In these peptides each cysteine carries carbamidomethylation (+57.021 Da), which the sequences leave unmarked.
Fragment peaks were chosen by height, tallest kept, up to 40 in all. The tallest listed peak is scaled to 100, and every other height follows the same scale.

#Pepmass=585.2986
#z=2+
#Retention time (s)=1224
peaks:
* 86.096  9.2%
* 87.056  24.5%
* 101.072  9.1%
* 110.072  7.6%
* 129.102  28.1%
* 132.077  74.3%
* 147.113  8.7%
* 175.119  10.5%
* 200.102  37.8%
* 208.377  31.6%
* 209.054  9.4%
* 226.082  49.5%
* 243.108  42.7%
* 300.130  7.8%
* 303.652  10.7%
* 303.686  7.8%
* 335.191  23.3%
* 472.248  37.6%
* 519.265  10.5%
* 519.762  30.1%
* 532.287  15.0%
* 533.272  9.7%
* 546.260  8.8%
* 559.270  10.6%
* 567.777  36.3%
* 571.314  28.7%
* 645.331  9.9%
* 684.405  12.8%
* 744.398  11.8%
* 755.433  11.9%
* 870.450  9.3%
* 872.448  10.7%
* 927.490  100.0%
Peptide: NQGDALVHSTK - high
PTMs: none | Intensity explained: 59% | Cleavages seen: 8 of 10 | Measured neutral mass: 1168.583 Da | Order taken from the database: N1-Q2, S9-T10
Annotated peaks: {"imm(L/I)": 86.096, "a1": 87.056, "imm(Q)": 101.072, "imm(H)": 110.072, "y1-H2O": 129.102, "y1": 147.113, "b2-NH3": 226.082, "b2": 243.108, "b3": 300.130, "y3": 335.191, "y4": 472.248, "y10-H2O(2+)": 519.265, "y10-NH3(2+)": 519.762, "y5": 571.314, "y6": 684.405, "y7": 755.433, "y9": 927.490}

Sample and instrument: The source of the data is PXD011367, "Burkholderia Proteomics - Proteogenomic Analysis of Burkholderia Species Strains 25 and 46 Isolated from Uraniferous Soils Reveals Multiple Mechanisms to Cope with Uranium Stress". The biological material was derived from Burkholderia sp. H5.7(2011). The sample: strain: SRS-46; genome: SAMN08567954; material: cells; treatment: uranyl nitrate; dose: 1000 µM uranium; time: 1 day; medium: 4 M medium with 0.04% yeast extract. Digestion enzyme: trypsin. Instrument: Q Exactive.